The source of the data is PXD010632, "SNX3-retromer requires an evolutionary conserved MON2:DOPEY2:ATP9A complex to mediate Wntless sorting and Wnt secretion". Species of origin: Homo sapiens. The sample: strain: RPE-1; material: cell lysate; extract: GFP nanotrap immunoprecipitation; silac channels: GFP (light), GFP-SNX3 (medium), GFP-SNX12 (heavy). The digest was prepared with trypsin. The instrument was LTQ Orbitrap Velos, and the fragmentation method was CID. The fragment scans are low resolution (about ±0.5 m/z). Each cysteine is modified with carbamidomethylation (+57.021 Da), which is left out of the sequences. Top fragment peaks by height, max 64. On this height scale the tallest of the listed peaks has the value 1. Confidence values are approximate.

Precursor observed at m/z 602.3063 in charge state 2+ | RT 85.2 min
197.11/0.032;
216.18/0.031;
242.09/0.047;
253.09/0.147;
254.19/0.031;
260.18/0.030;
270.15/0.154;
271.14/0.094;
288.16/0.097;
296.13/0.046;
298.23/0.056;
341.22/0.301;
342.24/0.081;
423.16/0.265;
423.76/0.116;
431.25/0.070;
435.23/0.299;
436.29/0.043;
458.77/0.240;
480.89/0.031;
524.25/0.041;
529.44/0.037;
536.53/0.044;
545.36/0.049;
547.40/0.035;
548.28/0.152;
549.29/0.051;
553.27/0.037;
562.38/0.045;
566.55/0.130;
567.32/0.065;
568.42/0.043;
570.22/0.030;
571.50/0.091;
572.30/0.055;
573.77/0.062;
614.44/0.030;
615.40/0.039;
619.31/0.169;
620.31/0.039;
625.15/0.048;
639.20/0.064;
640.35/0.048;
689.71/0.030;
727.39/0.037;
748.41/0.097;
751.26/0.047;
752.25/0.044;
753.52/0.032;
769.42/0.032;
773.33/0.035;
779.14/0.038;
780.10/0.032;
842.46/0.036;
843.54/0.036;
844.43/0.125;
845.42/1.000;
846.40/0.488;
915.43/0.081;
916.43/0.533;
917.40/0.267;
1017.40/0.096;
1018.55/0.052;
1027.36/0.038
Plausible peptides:
#1 WTAPEAISYR[+10.0083] - 99%
Modified residues: a heavy SILAC label on R10 | Theoretical neutral mass: 1202.5959 Da | Precursor mass error: +1.7 ppm | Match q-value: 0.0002 | Organism: Homo sapiens | Observed mass: 1202.598 Da | Order taken from the database: S8-R10
Annotated peaks: {"a(2)": 260.18, "b(2)-H2O": 270.15, "b(2)": 288.16, "b(3)-H2O": 341.22, "y(7)++": 423.16, "y(3)": 435.23, "y(3) isotope": 436.29, "y(8)++": 458.77, "y(4)": 548.28, "y(4) isotope": 549.29, "y(5)": 619.31, "y(5) isotope": 620.31, "y(6)": 748.41, "b(7)-H2O": 751.26, "b(7)": 769.42, "y(7)": 845.42, "y(7) isotope": 846.40, "y(8)": 916.43, "y(8) isotope": 917.40, "y(9)": 1017.40, "y(9) isotope": 1018.55}